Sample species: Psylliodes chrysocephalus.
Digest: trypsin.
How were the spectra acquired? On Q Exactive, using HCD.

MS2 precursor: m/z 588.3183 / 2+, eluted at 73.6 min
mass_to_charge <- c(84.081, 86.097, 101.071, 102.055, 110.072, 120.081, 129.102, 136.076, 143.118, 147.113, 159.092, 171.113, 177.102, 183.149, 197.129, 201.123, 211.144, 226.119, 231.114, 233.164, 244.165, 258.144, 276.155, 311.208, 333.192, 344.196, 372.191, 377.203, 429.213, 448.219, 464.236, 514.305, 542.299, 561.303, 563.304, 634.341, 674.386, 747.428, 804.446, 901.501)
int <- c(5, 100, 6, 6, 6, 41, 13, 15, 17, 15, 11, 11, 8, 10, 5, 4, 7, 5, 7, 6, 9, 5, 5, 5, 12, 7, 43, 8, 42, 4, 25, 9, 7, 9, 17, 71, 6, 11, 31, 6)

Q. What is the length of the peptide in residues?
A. 11 residues in total.

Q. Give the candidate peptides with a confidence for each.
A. (-17.03)-QFLGIAVSTEK (confidence 99%)

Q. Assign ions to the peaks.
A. 147.113 = y1, 276.155 = y2, 377.203 = y3, 464.236 = y4, 563.304 = y5, 634.341 = y6, 747.428 = y7, 804.446 = y8, 372.191 = b3, 429.213 = b4, 542.299 = b5, 129.102 = y1-H2O, 258.144 = y2-H2O, 231.114 = a2, 344.196 = a3, 514.305 = a5, 143.118 = int LG-CO, 171.113 = int LG, 84.081 = imm K-NH3, 86.097 = imm L/I, 101.071 = imm Q, 102.055 = imm E, 120.081 = imm F